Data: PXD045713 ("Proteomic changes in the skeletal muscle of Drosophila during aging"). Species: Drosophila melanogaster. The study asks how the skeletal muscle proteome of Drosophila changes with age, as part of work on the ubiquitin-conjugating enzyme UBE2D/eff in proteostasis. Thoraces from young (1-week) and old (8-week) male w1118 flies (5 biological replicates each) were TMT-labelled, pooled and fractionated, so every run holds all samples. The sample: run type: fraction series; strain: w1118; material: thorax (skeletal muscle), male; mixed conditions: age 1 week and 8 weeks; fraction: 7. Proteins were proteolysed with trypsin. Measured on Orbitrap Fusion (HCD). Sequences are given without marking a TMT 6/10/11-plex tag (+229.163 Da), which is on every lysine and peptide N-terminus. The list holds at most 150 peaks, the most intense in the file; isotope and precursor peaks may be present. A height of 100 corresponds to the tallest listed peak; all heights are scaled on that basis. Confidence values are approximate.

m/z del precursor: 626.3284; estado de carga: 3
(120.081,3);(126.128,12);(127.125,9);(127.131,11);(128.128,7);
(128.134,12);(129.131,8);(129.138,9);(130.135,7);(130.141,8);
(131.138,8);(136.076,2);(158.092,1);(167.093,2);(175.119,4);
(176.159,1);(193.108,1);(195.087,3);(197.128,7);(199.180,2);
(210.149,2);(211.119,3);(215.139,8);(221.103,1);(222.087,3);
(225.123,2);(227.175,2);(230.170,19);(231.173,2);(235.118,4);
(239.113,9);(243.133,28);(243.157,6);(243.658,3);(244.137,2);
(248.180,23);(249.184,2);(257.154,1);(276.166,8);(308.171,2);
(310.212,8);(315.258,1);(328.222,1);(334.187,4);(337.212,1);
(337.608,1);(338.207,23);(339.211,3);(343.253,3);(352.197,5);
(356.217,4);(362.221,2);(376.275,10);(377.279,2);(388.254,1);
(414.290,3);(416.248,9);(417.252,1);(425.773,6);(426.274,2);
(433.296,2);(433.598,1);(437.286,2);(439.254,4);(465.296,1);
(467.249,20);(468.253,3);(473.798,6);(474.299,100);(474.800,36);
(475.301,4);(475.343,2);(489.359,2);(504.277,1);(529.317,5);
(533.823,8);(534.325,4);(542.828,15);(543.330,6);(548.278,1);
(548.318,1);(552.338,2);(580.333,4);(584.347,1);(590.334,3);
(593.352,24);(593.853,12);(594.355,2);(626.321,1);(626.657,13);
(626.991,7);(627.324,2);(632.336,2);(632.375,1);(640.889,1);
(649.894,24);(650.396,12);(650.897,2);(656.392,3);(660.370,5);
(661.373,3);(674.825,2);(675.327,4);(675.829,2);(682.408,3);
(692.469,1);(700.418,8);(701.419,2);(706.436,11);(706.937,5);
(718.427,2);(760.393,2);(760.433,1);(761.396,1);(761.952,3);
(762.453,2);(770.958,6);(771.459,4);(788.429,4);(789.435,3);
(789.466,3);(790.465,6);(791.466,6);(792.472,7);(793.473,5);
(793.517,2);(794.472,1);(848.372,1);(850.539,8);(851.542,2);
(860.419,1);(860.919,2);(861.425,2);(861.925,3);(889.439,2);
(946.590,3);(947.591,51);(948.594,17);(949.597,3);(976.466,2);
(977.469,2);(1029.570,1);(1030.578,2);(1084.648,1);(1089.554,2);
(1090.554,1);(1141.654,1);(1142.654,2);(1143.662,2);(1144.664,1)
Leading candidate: WPFQLSEQQLDTR [probable, 90%]
Formula: C82[13C]4H130N21[15N]O25
Calculated monoisotopic mass: 1875.9682 Da
Share of listed intensity explained: 19%
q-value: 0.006
From protein: LD13361p (Snx27, Q9W486)
Taxon: Drosophila melanogaster
Measured neutral mass: 1875.963 Da
Fragment assignments: 175.119 = y1, 276.166 = y2, 504.277 = y4, 632.336 = y5, 760.393 = y6, 889.439 = y7, 976.466 = y8, 1089.554 = y9, 416.248 = b1, 660.370 = b3, 788.429 = b4, 158.092 = y1-17, 388.254 = a1, 632.375 = a3, 760.433 = a4, 120.081 = immonium F, 230.170 = whole tag, 126.128 = reporter ion, 127.125 = reporter ion, 127.131 = reporter ion, 128.128 = reporter ion, 128.134 = reporter ion, 129.131 = reporter ion, 129.138 = reporter ion, 130.135 = reporter ion, 130.141 = reporter ion, 131.138 = reporter ion, 231.173 = whole tag iso1, 417.252 = b1 iso1, 661.373 = b3 iso1, 761.396 = y6 iso1, 789.435 = b4 iso1, 977.469 = y8 iso1, 1090.554 = y9 iso1